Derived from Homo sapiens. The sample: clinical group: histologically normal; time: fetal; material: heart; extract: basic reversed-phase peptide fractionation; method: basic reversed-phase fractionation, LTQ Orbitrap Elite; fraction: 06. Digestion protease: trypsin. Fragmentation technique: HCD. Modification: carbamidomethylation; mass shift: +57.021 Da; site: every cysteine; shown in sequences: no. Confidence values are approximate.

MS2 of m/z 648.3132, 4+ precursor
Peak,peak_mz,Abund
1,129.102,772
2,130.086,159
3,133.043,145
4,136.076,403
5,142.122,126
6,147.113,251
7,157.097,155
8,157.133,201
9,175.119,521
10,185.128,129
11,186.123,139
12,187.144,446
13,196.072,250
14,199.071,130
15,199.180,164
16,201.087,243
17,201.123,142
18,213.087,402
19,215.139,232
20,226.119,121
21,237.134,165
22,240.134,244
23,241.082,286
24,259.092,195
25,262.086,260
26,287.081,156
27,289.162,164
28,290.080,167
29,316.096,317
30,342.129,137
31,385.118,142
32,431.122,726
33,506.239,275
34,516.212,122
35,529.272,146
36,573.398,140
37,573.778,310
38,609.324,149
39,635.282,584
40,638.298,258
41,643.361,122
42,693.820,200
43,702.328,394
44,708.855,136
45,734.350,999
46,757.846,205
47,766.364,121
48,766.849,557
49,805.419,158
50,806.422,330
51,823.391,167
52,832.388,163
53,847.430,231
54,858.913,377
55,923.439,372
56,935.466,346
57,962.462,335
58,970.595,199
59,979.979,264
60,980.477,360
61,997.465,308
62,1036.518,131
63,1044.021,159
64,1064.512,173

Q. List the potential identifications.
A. {"ITCEKIEALEQENSELERENR": "very high, 99%"}

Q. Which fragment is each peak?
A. 133.04 is imm(C(cam)), 175.12 is y1, 187.14 is a2, 215.14 is b2, 289.16 is y2, 573.78 is y9++, 638.30 is y10++, 693.82 is y11-NH3++, 702.33 is y11++, 757.85 is y12-H2O++, 766.85 is y12++, 823.39 is b14++, 858.91 is y14++, 923.44 is y15++, 979.98 is y16++, 980.48 is y16++ isotope, 1044.02 is y17++

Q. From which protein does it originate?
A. Girdin (CCDC88A, Q3V6T2), residues 653 to 673.